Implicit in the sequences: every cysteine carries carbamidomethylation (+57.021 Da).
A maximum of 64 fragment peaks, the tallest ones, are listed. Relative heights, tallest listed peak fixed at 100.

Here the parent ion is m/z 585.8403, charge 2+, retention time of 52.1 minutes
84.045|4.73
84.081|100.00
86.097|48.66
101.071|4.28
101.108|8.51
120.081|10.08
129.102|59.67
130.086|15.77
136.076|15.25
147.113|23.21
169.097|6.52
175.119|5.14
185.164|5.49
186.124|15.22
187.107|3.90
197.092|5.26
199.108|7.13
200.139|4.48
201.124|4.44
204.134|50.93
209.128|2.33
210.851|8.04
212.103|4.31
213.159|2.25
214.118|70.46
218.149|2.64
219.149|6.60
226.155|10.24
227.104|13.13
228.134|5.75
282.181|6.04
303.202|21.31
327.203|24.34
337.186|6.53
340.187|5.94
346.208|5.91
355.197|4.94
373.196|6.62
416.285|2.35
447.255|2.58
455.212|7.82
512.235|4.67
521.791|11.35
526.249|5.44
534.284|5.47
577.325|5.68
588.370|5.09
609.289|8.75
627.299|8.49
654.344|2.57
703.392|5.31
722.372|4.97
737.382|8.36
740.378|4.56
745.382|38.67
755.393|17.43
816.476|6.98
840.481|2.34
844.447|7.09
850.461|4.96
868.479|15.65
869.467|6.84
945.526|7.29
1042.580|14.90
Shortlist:
  KPELDATIVGK - 99%
Mods: none
Monoisotopic mass: 1169.6656 Da
Precursor mass error: +0.4 ppm
Share of listed intensity explained: 66%
Bonds covered: 10 of 10
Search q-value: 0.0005
Neutral mass: 1169.666 Da
Peak labels:
- Imm-E-H2O, 84.045
- Imm-K-NH3, 84.081
- Imm-L/I, 86.097
- a1, 101.108
- y1-H2O, 129.102
- y1-NH3, 130.086
- y1, 147.113
- y2-H2O, 186.124
- y2-NH3, 187.107
- y2, 204.134
- b2-NH3, 209.128
- b2, 226.155
- y3, 303.202
- a3, 327.203
- b3-H2O, 337.186
- internal-PEL, 340.187
- b3, 355.197
- y4, 416.285
- internal-PELD, 455.212
- y10^2, 521.791
- internal-PELDA, 526.249
- parent-NH3^2, 577.325
- y6, 588.370
- internal-PELDAT, 627.299
- b6, 654.344
- y7, 703.392
- b7-H2O, 737.382
- b7, 755.393
- y8, 816.476
- a8, 840.481
- b8-H2O, 850.461
- b8, 868.479
- y9, 945.526
- y10, 1042.580

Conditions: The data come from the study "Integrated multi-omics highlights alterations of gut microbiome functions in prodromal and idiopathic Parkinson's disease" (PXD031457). Proteolysis: trypsin. The spectra were recorded on Q Exactive HF.